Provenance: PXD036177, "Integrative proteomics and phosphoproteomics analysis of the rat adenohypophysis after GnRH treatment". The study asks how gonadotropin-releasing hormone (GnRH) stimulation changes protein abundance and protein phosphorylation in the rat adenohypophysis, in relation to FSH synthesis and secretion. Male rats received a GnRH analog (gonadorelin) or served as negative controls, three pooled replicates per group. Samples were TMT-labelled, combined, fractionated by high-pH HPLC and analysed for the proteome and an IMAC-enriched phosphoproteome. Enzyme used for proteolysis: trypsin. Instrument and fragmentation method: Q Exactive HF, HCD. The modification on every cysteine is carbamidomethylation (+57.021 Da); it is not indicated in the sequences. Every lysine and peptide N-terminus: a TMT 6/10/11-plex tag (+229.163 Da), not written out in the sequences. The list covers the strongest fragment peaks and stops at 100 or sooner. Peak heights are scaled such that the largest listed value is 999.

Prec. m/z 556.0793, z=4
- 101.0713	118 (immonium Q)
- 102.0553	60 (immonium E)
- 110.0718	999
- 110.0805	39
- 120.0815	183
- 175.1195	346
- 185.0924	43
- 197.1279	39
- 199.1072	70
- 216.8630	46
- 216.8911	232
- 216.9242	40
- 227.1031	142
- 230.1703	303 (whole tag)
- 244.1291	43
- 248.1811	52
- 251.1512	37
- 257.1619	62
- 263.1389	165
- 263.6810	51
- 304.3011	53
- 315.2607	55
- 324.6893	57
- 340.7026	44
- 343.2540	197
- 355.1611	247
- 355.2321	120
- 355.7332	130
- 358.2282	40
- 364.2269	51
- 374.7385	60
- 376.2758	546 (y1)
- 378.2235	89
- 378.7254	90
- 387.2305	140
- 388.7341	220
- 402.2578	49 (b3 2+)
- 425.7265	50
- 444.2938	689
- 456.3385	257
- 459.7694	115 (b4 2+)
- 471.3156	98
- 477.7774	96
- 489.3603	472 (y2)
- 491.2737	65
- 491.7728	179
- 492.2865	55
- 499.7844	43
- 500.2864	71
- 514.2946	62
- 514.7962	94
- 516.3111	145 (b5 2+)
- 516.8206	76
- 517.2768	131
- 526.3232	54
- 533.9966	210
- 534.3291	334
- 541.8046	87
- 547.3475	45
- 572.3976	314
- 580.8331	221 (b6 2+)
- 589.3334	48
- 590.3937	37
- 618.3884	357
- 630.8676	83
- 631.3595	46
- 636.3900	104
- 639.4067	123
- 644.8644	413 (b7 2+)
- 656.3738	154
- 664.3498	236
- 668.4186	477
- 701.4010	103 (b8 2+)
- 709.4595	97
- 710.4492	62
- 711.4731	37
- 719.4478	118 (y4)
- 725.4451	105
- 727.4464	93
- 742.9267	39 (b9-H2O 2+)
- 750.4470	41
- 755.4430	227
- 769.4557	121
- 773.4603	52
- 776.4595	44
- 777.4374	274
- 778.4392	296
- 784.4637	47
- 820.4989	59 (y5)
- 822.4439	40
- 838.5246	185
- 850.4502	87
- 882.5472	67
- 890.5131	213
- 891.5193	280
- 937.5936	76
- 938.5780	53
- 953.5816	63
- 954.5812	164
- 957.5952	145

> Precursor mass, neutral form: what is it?
(m/z − 1.00728) × 4 = 2220.288 Da.

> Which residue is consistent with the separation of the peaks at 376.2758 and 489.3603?
The residue matching the gap of 113.0845 is leucine or isoleucine (L/I), residue mass 113.0841.

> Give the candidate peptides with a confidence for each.
TKDDLEQLTTEIK
Reliability: confident

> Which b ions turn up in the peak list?
b3, b4, b5, b6, b7 and b8.